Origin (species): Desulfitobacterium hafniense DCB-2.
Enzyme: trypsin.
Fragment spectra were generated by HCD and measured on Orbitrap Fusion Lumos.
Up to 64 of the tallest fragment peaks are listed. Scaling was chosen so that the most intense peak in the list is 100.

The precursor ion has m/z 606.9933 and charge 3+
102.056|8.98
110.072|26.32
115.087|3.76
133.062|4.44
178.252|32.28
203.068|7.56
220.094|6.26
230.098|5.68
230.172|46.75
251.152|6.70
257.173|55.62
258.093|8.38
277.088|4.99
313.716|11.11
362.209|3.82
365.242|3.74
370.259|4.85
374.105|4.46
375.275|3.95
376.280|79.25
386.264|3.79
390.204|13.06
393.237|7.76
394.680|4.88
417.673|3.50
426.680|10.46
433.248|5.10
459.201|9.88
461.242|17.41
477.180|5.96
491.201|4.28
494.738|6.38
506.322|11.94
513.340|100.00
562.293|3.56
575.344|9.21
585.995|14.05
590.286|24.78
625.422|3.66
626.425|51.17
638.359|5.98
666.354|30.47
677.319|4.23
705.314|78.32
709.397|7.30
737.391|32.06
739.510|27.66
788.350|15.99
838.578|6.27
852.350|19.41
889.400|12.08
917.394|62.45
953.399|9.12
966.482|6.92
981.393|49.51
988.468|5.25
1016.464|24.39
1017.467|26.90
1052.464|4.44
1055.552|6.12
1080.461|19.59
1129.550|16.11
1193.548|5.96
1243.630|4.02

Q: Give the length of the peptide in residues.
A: 11 residues in total.

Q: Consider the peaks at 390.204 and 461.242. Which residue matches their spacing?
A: A gap of 71.038 fits alanine (A), residue mass 71.037.

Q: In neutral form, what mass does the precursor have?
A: 1817.958 Da, the result of (m/z minus 1.00728) times 3.

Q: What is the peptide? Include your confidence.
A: (tmt)-C(cam)AEDM(ox)EVLLHK(tmt) - 99%

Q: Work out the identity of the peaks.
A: imm. E at 102.056, imm. H at 110.072, intact tag at 230.172, int. LH at 251.152, y2++ at 257.173, int. M(ox)E at 277.088, y3++ at 313.716, a1+ at 362.209, y4++ at 370.259, y1+ at 376.280, b1+ at 390.204, a2+ at 433.248, b2+ at 461.242, y2+ at 513.340, a3+ at 562.293, b3+ at 590.286, y3+ at 626.425, a4+ at 677.319, b4+ at 705.314, y4+ at 739.510, b5-CH4SO+ at 788.350, y5+ at 838.578, b5+ at 852.350, b6-CH4SO+ at 917.394, a6+ at 953.399, b6+ at 981.393, b7-CH4SO+ at 1016.464, b7-CH4SO+ 13C at 1017.467, a7+ at 1052.464, b7+ at 1080.461, b8-CH4SO+ at 1129.550, b8+ at 1193.548

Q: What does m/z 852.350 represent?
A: That peak, m/z 852.350, is b5+: the first 5 residues (CAEDM), charge 1+.

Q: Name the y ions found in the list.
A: y1, y2, y3, y4 and y5.

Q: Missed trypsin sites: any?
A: No missed cleavages.